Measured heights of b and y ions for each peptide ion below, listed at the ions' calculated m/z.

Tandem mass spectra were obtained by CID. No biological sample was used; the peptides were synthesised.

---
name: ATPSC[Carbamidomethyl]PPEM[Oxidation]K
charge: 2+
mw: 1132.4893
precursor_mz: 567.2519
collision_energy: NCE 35
peak_mz: [481.210, 617.296, 961.412, 517.208, 777.327, 531.733, 864.359, 294.148, 173.092, 520.244, 389.167, 987.391, 357.177, 840.356, 614.260, 423.191, 711.313, 432.683, 270.145, 309.152, 1062.459]
abundance: [100, 12, 8, 5, 2, 1, 1, 1, 1, 1, 1, 1, 1, 1, 1, 1, 1, 1, 1, 1, 1]
annotation: ["y8^2", "y5", "y8", "b5", "y6", "y9^2", "y7", "y2", "b2", "y4", "y6^2", "b9", "b4", "b8", "b6", "y3", "b7", "y7^2", "b3", "y5^2", "y9"]

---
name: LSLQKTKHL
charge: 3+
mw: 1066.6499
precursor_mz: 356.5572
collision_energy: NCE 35
peak_mz: [477.790, 434.274, 468.785, 201.123, 377.732, 269.161, 132.102, 626.398, 498.303, 249.655, 313.703, 442.266, 799.504, 336.208, 754.457, 397.256, 314.207, 199.132, 400.255, 570.361, 671.409]
abundance: [100, 51, 8, 7, 4, 3, 1, 1, 1, 1, 1, 1, 1, 1, 1, 1, 1, 1, 1, 1, 1]
annotation: ["y8^2", "y7^2", "b8^2", "b2", "y6^2", "y2", "y1", "y5", "y4", "y4^2", "y5^2", "b4", "b7", "b6^2", "y6", "y3", "b3", "y3^2", "b7^2", "b5", "b6"]

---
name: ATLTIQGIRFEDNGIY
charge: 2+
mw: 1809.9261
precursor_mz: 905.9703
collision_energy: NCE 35
peak_mz: [758.891, 815.433, 954.573, 1013.469, 1230.684, 1183.574, 798.472, 857.368, 1311.633, 1101.641, 1345.711, 730.381, 1516.775, 1459.754, 685.388, 673.359, 1126.553, 763.386, 628.366, 710.299, 581.257, 819.928, 500.308, 592.291, 1424.717, 466.230, 387.224, 1525.765, 656.320, 870.452, 352.187, 295.165, 551.324, 712.862, 615.846, 1629.859, 507.238, 286.176, 1638.849, 477.790]
abundance: [100, 81, 27, 27, 23, 18, 13, 13, 12, 10, 9, 7, 6, 6, 4, 4, 4, 4, 3, 3, 3, 3, 2, 2, 2, 2, 2, 1, 1, 1, 1, 1, 1, 1, 1, 1, 1, 1, 1, 1]
annotation: ["b14^2", "b15^2", "b9", "y8", "b11", "y10", "b8", "y7", "y11", "b10", "b12", "b13^2", "b14", "b13", "b7", "b12^2", "y9", "y13^2", "b6", "y6", "y5", "y14^2", "b5", "y10^2", "y12", "y4", "b4", "y13", "y11^2", "y15^2", "y3", "y2", "b10^2", "y12^2", "b11^2", "b15", "y8^2", "b3", "y14", "b9^2"]

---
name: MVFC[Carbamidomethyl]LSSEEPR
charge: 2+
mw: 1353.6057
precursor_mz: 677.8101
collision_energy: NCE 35
peak_mz: [704.321, 562.756, 651.299, 817.405, 977.436, 617.289, 1124.504, 272.172, 1083.448, 738.331, 401.214, 538.215, 530.257, 378.185, 954.406, 231.116, 612.290, 489.221, 825.363, 1180.501, 309.148, 1223.573, 409.206]
abundance: [100, 100, 47, 44, 35, 31, 31, 21, 19, 11, 11, 10, 10, 9, 9, 8, 5, 3, 2, 1, 1, 1, 1]
annotation: ["y6", "y9^2", "b5", "y7", "y8", "y5", "y9", "y2", "b9", "b6", "y3", "b4", "y4", "b3", "b8", "b2", "y10^2", "y8^2", "b7", "b10", "y5^2", "y10", "y7^2"]

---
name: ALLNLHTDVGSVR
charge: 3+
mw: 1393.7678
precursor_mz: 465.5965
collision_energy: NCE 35
peak_mz: [605.831, 549.289, 185.128, 492.267, 662.373, 662.398, 418.241, 435.725, 298.213, 489.274, 517.309, 517.785, 412.255, 439.740, 367.196, 361.219, 632.336, 733.384, 525.340, 259.158, 878.473, 331.703, 274.187, 561.301, 870.443, 175.119, 382.227, 209.624, 181.113, 316.672, 983.527, 763.446, 977.541, 1034.563]
abundance: [100, 13, 12, 5, 4, 4, 4, 3, 2, 2, 2, 2, 1, 1, 1, 1, 1, 1, 1, 1, 1, 1, 1, 1, 1, 1, 1, 1, 1, 1, 1, 1, 1, 1]
annotation: ["y11^2", "y10^2", "b2", "y9^2", "y12^2", "b6", "y4", "y8^2", "b3", "b9^2", "y5", "b10^2", "b4", "b8^2", "y7^2", "y3", "y6", "y7", "b5", "y5^2", "b8", "b6^2", "y2", "b11^2", "y8", "y1", "b7^2", "y4^2", "y3^2", "y6^2", "y9", "b7", "b9", "b10"]

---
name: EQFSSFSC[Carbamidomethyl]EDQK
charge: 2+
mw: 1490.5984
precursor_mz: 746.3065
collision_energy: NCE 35
peak_mz: [766.304, 913.372, 617.756, 679.272, 1000.404, 1087.436, 1217.442, 1234.505, 519.241, 258.108, 681.785, 544.222, 390.198, 1345.500, 726.309, 492.209, 275.171, 383.655, 579.241, 813.341, 405.177, 1102.415, 457.190]
abundance: [100, 76, 63, 45, 45, 41, 26, 23, 21, 19, 18, 16, 14, 11, 11, 11, 9, 9, 7, 6, 5, 4, 3]
annotation: ["y6", "y7", "y10^2", "y5", "y8", "y9", "b10", "y10", "y4", "b2", "y11^2", "y9^2", "y3", "b11", "b6", "b4", "y2", "y6^2", "b5", "b7", "b3", "b9", "y7^2"]

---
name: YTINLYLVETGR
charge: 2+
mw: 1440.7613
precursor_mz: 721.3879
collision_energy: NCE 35
peak_mz: [837.446, 462.231, 674.383, 561.299, 1064.573, 605.329, 333.188, 950.531, 1177.658, 589.332, 980.545, 492.245, 768.393, 881.477, 265.118, 232.140, 1109.588, 1210.635, 1278.705, 378.202, 532.790, 419.227, 1267.657, 337.695]
abundance: [100, 64, 61, 54, 30, 19, 18, 18, 14, 13, 9, 8, 8, 6, 6, 4, 3, 2, 1, 1, 1, 1, 1, 1]
annotation: ["y7", "y4", "y6", "y5", "y9", "b5", "y3", "y8", "y10", "y10^2", "b8", "b4", "b6", "b7", "b2", "y2", "b9", "b10", "y11", "b3", "y9^2", "y7^2", "b11", "y6^2"]

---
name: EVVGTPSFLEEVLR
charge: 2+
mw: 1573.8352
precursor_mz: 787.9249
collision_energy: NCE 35
peak_mz: [1089.594, 673.869, 1247.663, 545.301, 758.441, 486.256, 905.509, 1190.642, 595.824, 645.357, 387.271, 992.541, 624.335, 1346.731, 516.314, 817.409, 670.341, 328.187, 1059.536, 288.203, 930.493, 1400.731, 385.208, 723.404, 229.118, 1188.578, 583.309, 453.258]
abundance: [100, 30, 17, 13, 11, 10, 5, 5, 4, 4, 3, 3, 3, 3, 2, 2, 2, 2, 1, 1, 1, 1, 1, 1, 1, 1, 1, 1]
annotation: ["y9", "y12^2", "y11", "y9^2", "y6", "b5", "y7", "y10", "y10^2", "y5", "y3", "y8", "y11^2", "y12", "y4", "b8", "b7", "b3", "b10", "y2", "b9", "b13", "b4", "y13^2", "b2", "b11", "b6", "y7^2"]

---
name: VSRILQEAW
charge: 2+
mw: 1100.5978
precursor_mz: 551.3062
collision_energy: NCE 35
peak_mz: [897.515, 205.097, 449.261, 697.436, 569.377, 826.478, 533.235, 276.134, 405.177, 456.293, 343.209, 646.320, 759.404, 413.743, 915.505, 187.108, 458.256, 349.221, 1002.537, 285.192]
abundance: [100, 39, 31, 28, 28, 27, 23, 16, 9, 6, 6, 3, 3, 3, 2, 1, 1, 1, 1, 1]
annotation: ["b8", "y1", "b8^2", "b6", "b5", "b7", "y4", "y2", "y3", "b4", "b3", "y5", "y6", "b7^2", "y7", "b2", "y7^2", "b6^2", "y8", "b5^2"]

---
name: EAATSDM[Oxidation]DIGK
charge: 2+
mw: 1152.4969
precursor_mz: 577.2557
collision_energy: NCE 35
peak_mz: [781.340, 441.697, 694.308, 882.387, 477.216, 204.134, 512.734, 953.424, 432.245, 950.377, 317.218, 272.124, 373.172, 201.087, 837.293, 1007.399, 1024.462, 460.204, 391.173, 722.266, 579.281]
abundance: [100, 62, 44, 36, 33, 33, 19, 17, 13, 9, 9, 6, 5, 4, 3, 2, 2, 2, 1, 1, 1]
annotation: ["y7", "y8^2", "y6", "y8", "y9^2", "y2", "y10^2", "y9", "y4", "b9", "y3", "b3", "b4", "b2", "b8", "b10", "y10", "b5", "y7^2", "b7", "y5"]

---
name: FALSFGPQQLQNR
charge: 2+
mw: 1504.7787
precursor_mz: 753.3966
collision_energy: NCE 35
peak_mz: [940.496, 883.474, 1087.564, 644.344, 587.802, 1174.596, 530.305, 417.220, 566.297, 1089.573, 658.363, 623.319, 470.752, 419.229, 289.162, 976.489, 1217.631, 679.862, 442.241, 332.197, 848.430, 1331.674, 219.113, 786.422, 720.372, 1287.680, 393.714, 1358.718]
abundance: [100, 48, 30, 24, 22, 18, 17, 14, 11, 10, 10, 8, 8, 7, 7, 7, 6, 4, 4, 4, 3, 3, 2, 2, 2, 2, 1, 1]
annotation: ["y8", "y7", "y9", "y11^2", "y10^2", "y10", "y4", "y3", "b5", "b10", "y5", "b6", "y8^2", "b4", "y2", "b9", "b11", "y12^2", "y7^2", "b3", "b8", "b12", "b2", "y6", "b7", "y11", "y6^2", "y12"]

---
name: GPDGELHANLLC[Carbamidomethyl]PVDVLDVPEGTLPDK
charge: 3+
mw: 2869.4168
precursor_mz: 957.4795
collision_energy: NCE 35
peak_mz: [856.441, 1070.536, 900.951, 1007.999, 844.409, 1183.620, 1277.594, 1256.623, 1117.564, 877.438, 794.875, 797.422, 1397.716, 737.361, 891.396, 1282.689, 639.301, 1593.837, 359.193, 472.277, 630.346, 1004.480, 933.979, 1200.081, 1121.046, 990.522, 777.353, 1301.165, 1149.557, 1208.133, 1362.663, 1151.591, 592.314, 706.315, 569.257, 759.388, 559.285, 573.324, 1305.149, 1047.543, 1056.525, 428.724, 687.827, 478.258, 1496.784, 456.173, 1272.654, 1687.811, 699.362, 1473.715, 1753.868, 1588.742, 1358.679, 502.743, 1915.922, 1374.647, 389.180, 446.201, 380.198, 327.130, 1407.205, 270.108, 1800.895]
abundance: [100, 54, 50, 49, 43, 42, 34, 29, 27, 21, 20, 17, 16, 14, 13, 13, 11, 11, 10, 8, 7, 6, 6, 5, 4, 4, 3, 3, 3, 3, 3, 3, 3, 3, 3, 2, 2, 2, 2, 2, 2, 2, 2, 1, 1, 1, 1, 1, 1, 1, 1, 1, 1, 1, 1, 1, 1, 1, 1, 1, 1, 1, 1]
annotation: ["y8", "y10", "b17^2", "b19^2", "b16^2", "y11", "b12", "b24^2", "b11", "y16^2", "b15^2", "y15^2", "y13", "b14^2", "b9", "y12", "b12^2", "y15", "y3", "y4", "y6", "b10", "y17^2", "b23^2", "b21^2", "y18^2", "b8", "y24^2", "b22^2", "y22^2", "b26^2", "y21^2", "y11^2", "b7", "b6", "y7", "b11^2", "y5", "b25^2", "y19^2", "b20^2", "y8^2", "b13^2", "y9^2", "y14", "b5", "y23^2", "b16", "y13^2", "b14", "y16", "b15", "y25^2", "b10^2", "b18", "b13", "b8^2", "b9^2", "y7^2", "b4", "y26^2", "b3", "b17"]